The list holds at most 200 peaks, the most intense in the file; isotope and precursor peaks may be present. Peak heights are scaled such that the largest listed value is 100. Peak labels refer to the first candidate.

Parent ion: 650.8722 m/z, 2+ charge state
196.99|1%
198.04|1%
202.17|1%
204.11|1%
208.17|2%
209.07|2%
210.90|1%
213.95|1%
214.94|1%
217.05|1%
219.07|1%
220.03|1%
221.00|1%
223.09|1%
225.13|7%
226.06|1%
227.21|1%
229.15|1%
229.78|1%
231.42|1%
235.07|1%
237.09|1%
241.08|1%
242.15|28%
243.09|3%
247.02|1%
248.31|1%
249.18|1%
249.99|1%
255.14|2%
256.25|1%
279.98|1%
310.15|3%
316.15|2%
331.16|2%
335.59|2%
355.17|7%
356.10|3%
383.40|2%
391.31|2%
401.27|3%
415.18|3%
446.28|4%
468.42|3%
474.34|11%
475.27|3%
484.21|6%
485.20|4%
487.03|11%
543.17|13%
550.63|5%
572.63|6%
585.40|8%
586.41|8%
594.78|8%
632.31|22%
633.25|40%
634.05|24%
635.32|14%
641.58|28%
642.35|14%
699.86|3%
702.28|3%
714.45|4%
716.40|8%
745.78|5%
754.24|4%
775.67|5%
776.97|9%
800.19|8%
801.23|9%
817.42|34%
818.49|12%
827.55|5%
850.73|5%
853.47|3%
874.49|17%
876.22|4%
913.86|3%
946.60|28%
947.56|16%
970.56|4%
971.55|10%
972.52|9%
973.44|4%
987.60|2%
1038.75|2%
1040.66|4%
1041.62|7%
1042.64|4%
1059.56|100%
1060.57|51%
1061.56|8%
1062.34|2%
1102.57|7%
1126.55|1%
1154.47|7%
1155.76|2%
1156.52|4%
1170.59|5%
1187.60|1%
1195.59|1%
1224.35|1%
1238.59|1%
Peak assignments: 331.16 (y3 +ALK) | 474.34 (y4 +E[Methyl]) | 716.40 (y6 +EI) | 817.42 (y7 +T) | 946.60 (y8 +E) | 1059.56 (y9 +L) | 594.78 (y10^2 +Q) | 242.15 (b2 +LQ) | 355.17 (b3 +L) | 484.21 (b4 +E) | 585.40 (b5 +T) | 714.45 (b6 +E) | 827.55 (b7 +I) | 970.56 (b8 +E[Methyl]) | 1154.47 (b10 +AL) | 1170.59 (y10-17) | 225.13 (b2-17) | 475.27 (y4+i) | 818.49 (y7+i) | 947.56 (y8+i) | 1060.57 (y9+i)
ID: LQLETEIE[Methyl]ALK
Probability correct: 90%
Calculated monoisotopic mass: 1299.7286 Da
Precursor error: +1.0 ppm
Intensity explained: 47%
Bond coverage: 9 of 10
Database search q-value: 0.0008
Protein: Keratin, type I cytoskeletal 18 (KRT18, P05783)
Location: 197-207
Species: Homo sapiens
Order not shown by the fragments: A9-L10

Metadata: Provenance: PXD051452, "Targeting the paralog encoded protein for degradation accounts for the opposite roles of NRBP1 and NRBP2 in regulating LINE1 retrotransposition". The sample originates from Homo sapiens. Sample details: strain: MCF-7; material: cells; extract: immunoprecipitate, in-gel trypsin digest. enzyme=trypsin. Fragment m/z values are accurate only to about 0.5.